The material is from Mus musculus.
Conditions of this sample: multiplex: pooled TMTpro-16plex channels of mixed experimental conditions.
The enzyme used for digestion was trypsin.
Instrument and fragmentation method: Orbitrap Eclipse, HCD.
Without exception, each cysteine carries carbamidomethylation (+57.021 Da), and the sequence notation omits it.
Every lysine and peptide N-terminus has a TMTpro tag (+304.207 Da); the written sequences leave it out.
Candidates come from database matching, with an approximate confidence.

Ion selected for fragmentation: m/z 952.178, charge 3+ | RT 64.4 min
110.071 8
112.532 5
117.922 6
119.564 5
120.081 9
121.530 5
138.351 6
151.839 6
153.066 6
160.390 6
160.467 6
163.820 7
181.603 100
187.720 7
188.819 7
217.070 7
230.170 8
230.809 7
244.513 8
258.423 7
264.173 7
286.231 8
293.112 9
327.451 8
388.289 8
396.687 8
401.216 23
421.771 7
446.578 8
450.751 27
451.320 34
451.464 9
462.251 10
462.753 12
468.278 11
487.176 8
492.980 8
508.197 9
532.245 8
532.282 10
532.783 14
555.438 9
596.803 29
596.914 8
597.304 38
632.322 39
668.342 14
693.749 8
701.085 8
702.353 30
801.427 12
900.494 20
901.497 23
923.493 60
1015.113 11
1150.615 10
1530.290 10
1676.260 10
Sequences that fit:
1. HEMVVYEAASAIVNLPGCSAK (prob. 90%)
Mods: only the fixed ones; Elemental formula: C113[13C]14H206N28[15N]4O37S2; Calculated mass: 2853.5014 Da; Intensity explained: 43%; Measured neutral mass: 2853.512 Da
Fragment matches: y1 at 451.320, y6 at 923.493, y6++ at 462.251, y8 at 1150.615, b3 at 702.353, b4 at 801.427, b4++ at 401.216, b5 at 900.494, b5++ at 450.751, b6++ at 532.282, b7++ at 596.803, b8++ at 632.322, imm H at 110.071, b7++ isotope at 597.304